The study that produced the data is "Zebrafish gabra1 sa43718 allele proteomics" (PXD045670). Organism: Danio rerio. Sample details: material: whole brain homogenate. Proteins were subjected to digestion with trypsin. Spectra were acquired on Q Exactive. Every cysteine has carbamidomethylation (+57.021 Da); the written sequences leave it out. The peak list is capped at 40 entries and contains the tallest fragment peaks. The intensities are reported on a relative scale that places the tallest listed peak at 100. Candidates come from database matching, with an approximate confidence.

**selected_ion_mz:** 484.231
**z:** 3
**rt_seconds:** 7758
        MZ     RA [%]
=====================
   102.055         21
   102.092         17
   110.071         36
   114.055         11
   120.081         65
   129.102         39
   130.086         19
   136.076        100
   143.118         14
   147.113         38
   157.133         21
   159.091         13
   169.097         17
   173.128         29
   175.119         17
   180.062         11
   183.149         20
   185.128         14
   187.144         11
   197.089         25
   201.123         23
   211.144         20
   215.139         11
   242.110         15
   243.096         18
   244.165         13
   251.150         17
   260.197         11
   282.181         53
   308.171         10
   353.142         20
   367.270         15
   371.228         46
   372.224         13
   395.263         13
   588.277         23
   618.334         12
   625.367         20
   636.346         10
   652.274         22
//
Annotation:
ion	m/z
imm. H	110.07
y1-H2O	129.10
y1-NH3	130.09
imm. Y	136.08
y1	147.11
imm. W	159.09
b2	251.15
b3	308.17
y5-CH4SO	588.28
b6-H2O	618.33
b6	636.35
y5	652.27
Matches:
#1 IHGLNTYGDWM[+15.9949]K | 90%
Chemical formula: C65H95N17O19S
Intensity explained: 37%
Source protein: Microtubule-associated protein 1A isoform X1 (map1aa, A0A8M1QUZ1)
Location: 296-307
Organism: Danio rerio
Observed mass: 1449.671 Da